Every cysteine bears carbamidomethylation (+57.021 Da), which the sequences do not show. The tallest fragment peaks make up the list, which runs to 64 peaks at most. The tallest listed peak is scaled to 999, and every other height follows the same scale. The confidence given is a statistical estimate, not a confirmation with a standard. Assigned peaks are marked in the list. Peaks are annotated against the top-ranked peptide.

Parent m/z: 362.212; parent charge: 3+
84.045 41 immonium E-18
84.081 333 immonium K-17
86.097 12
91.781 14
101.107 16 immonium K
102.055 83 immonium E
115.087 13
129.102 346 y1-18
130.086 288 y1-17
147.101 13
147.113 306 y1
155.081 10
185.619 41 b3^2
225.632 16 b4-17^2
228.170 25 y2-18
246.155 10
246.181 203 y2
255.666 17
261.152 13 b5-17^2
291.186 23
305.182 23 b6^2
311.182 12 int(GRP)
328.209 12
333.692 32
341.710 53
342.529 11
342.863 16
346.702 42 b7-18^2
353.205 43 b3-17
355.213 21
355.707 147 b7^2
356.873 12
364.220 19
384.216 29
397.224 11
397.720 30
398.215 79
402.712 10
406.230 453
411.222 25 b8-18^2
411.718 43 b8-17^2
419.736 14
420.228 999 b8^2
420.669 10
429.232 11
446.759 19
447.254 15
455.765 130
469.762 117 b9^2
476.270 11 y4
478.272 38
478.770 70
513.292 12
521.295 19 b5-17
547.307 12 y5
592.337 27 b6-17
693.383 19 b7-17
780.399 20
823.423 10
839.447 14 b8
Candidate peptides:
1) RGRPAATEVK 0.99
Modifications: none
Matched intensity: 72%
Cleavages seen: 6 of 9
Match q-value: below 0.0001
Neutral mass: 1083.614 Da
Order not shown by the fragments: R1-R3, P4-A5

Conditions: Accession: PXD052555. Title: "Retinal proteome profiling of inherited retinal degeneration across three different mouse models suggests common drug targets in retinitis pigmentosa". The biological source of the sample is Mus musculus. Conditions of this sample: material: retina; genotype: Pde6b rd10 homozygous; health: retinitis pigmentosa model; time: postnatal day 38; setting: dark rearing to postnatal day 28, then cyclic light rearing for 9 days; sex: male. Digestion protease: trypsin. Peptides were fragmented with HCD and the spectra were recorded on Q Exactive.